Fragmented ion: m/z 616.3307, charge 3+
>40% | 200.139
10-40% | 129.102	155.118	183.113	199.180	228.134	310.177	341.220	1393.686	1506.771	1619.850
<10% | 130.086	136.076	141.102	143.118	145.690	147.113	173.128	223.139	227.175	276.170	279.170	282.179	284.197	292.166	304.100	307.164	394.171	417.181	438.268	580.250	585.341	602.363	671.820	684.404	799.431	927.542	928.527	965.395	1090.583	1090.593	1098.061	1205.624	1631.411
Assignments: y1-H2O = 129.102, y1-NH3 = 130.086, immonium Y = 136.076, y1 = 147.113, int(II-CO) = 199.180, a2 = 200.139, int(II) = 227.175, b2 = 228.134, int(FK) = 276.170, int(ILG) = 284.197, y2-H2O = 292.166, y2 = 310.177, b3 = 341.220, int(LGMD) = 417.181, y3 = 438.268, y4 = 585.341, y5 = 684.404, y6 = 799.431, y8 = 1090.593, y9 = 1205.624, y11 = 1393.686, y12 = 1506.771, y13 = 1619.850
Top hit: NIILGMDYKDVFKYK [secure]
Calculated monoisotopic mass: 1845.9699 Da
Bond coverage: 11 of 14
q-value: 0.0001
Observed mass: 1845.970 Da
Order not shown by the fragments: N1-I2, G5-M6, Y8-K9

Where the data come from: The sample material stems from Nitrososphaera viennensis EN76. Conditions of this sample: strain: EN76; material: cells; treatment: copper limitation (TETA chelator); time: 13 days; extract: TRIzol protein extract. Proteolysis: trypsin. The instrument in this experiment was Q Exactive Plus. Multiply charged fragments may be listed at their singly charged m/z, since the data were charge-deconvoluted.